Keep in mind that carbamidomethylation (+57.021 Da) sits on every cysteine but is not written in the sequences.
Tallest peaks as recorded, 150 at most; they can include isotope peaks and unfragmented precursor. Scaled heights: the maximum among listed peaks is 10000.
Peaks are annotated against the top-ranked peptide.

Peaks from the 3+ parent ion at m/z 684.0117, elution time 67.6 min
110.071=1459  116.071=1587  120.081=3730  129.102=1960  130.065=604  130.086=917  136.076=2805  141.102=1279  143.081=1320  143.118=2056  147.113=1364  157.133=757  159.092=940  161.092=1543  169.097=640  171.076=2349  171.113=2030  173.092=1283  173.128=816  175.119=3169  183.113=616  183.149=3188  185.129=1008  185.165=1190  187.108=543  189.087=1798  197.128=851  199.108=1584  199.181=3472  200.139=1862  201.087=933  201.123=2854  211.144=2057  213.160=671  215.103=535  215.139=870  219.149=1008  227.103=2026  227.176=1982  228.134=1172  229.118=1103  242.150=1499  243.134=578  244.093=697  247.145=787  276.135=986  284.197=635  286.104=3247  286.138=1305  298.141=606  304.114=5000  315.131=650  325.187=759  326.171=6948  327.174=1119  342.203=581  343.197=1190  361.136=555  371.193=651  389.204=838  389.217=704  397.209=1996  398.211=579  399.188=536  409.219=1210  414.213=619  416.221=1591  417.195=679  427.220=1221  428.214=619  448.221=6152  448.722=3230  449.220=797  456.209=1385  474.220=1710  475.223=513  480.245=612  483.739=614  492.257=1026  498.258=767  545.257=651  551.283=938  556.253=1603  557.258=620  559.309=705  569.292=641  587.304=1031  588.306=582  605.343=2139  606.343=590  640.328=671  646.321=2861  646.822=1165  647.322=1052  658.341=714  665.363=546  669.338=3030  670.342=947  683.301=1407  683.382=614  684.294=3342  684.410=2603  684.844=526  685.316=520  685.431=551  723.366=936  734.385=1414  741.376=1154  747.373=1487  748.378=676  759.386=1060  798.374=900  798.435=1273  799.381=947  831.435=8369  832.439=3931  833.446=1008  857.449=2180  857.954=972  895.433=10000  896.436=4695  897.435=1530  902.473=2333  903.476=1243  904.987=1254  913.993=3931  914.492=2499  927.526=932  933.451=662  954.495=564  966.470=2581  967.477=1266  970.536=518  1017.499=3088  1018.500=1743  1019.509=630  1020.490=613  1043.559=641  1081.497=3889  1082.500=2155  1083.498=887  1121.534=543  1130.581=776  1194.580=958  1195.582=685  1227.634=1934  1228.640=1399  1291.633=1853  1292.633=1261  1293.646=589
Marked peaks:
175.12 y1
409.22 y3
556.25 y4
669.34 y5
798.37 y6
895.43 y7
448.22 y7++
966.47 y8
483.74 y8++
1081.50 y9
1194.58 y10
1291.63 y11
646.32 y11++
189.09 b2
304.11 b3
417.20 b4
474.22 b5
587.30 b6
658.34 b7
759.39 b8
492.26 y4-CH4SO
605.34 y5-CH4SO
734.39 y6-CH4SO
831.44 y7-CH4SO
416.22 y7-CH4SO++
902.47 y8-CH4SO
1017.50 y9-CH4SO
1130.58 y10-CH4SO
1227.63 y11-CH4SO
171.08 b2-H2O
286.10 b3-H2O
399.19 b4-H2O
456.21 b5-H2O
569.29 b6-H2O
640.33 b7-H2O
741.38 b8-H2O
161.09 a2
389.20 a4
559.31 a6
242.15 internal-GIA
284.20 internal-IGI
286.14 internal-DIG
298.14 internal-APE
326.17 internal-PLD
343.20 internal-GIAT
397.21 internal-PLDA
427.22 internal-TPLD
136.08 Y immonium
327.17 internal-PLD isotope
398.21 internal-PLDA isotope
448.72 y7++ isotope
449.22 y7++ 2nd isotope
475.22 b5 isotope
557.26 y4 isotope
588.31 b6 isotope
606.34 y5-CH4SO isotope
646.82 y11++ isotope
647.32 y11++ 2nd isotope
670.34 y5 isotope
832.44 y7-CH4SO isotope
833.45 y7-CH4SO 2nd isotope
896.44 y7 isotope
897.44 y7 2nd isotope
903.48 y8-CH4SO isotope
967.48 y8 isotope
1018.50 y9-CH4SO isotope
1019.51 y9-CH4SO 2nd isotope
1082.50 y9 isotope
1083.50 y9 2nd isotope
1195.58 y10 isotope
1228.64 y11-CH4SO isotope
1292.63 y11 isotope
1293.65 y11 2nd isotope
Match: STDIGIATPLDAPELM[Oxidation]AYR (confidence 99%)
Mods: oxidation on M16
Molecular formula: C89H144N22O31S
Calculated mass: 2049.0089 Da
Error: +2.2 ppm
Cleavages seen: 16 of 18
Organism: Dehalobacter restrictus
Observed mass: 2049.013 Da
Cleavage: one end was not made by the enzyme

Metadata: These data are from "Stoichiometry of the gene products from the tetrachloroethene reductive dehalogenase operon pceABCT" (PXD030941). Taxon: Dehalobacter restrictus. Digestion of the proteins employed trypsin. Recorded with HCD fragmentation (instrument: Orbitrap Exploris 480).